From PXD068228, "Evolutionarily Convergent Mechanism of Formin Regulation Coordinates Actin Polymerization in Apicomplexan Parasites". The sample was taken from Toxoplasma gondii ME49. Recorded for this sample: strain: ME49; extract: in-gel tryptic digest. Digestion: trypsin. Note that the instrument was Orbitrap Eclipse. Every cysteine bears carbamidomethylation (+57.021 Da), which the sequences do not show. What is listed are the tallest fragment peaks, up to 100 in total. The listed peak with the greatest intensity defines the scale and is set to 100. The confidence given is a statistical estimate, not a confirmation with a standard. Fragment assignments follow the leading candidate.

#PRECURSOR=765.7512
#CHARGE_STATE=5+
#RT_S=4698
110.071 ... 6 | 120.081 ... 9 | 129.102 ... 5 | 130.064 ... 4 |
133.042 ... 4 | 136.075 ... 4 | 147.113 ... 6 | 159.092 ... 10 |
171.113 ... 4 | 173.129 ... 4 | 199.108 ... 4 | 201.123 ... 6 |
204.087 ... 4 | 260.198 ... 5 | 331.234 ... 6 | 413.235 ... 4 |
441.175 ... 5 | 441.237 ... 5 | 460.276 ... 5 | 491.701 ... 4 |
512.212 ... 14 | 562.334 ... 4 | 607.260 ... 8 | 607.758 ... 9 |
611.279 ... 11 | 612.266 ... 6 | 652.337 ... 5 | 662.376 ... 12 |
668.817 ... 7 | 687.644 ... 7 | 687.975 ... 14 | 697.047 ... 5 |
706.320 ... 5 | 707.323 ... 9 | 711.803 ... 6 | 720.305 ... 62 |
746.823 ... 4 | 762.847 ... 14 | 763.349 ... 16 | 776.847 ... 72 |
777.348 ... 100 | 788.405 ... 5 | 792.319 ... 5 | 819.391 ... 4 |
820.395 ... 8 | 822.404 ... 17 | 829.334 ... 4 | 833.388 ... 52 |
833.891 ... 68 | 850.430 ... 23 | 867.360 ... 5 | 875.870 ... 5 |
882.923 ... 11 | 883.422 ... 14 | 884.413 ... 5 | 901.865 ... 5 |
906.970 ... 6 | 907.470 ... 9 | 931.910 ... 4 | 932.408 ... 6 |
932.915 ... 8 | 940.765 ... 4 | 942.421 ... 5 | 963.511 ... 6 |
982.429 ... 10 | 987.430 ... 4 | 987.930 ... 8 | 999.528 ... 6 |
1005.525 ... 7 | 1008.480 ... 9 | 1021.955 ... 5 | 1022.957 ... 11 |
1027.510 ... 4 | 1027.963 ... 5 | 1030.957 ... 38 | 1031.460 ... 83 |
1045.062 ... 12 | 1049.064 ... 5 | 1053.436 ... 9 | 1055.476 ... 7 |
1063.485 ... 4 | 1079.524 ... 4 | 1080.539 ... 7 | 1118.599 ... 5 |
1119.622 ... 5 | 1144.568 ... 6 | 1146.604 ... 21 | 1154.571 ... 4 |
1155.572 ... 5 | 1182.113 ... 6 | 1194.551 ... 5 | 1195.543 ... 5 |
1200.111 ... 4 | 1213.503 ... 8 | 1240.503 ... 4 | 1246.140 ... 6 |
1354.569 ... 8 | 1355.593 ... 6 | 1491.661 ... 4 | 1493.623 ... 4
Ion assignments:
- 147.113: y1 +K
- 260.198: y2 +L
- 331.234: y3 +A
- 460.276: y4 +E
- 662.376: y6 +TT
- 822.404: y7 +C
- 1008.480: y8 +W
- 1079.524: y9 +A
- 1194.551: y10 +D
- 1354.569: y11 +C
- 931.910: y15^2
- 982.429: y16^2 +T
- 1030.957: y17^2 +P
- 687.644: y17^3
- 441.175: b4
- 512.212: b5 +A
- 611.279: b6 +V
- 1213.503: b11
- 607.260: b11^2
- 720.305: b13^2 +PE
- 776.847: b14^2 +L
- 833.388: b15^2 +L
- 882.923: b16^2 +V
- 129.102: y1-H2O
- 1021.955: y17-H2O^2
- 441.237: int(PTLE)
- 110.071: imm. H
- 133.042: imm. C(cam)
- 159.092: imm. W
- 607.758: b11^2+i
- 687.975: y17^3+i
- 777.348: b14^2+i
- 833.891: b15^2+i
- 883.422: b16^2+i
- 932.408: y15^2+i
- 932.915: y15^2+2i
- 1031.460: y17^2+i
- 1195.543: y10+i
Rank 1: SESHAVGNCRDPELLVPTLEEHCDAWCTTEALK - 0.99
Mods: only the fixed ones; Theoretical neutral mass: 3823.7240 Da; Error: -1.1 ppm; Intensity explained: 64%; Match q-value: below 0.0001; Protein match: Uncharacterized protein (TGME49_221870, S8GJI9); Residues: 623-655; Organism: Toxoplasma gondii; Observed mass: 3823.720 Da; Residues whose order the peaks leave open: S1-H4, G7-D11, P12-E13, L19-H22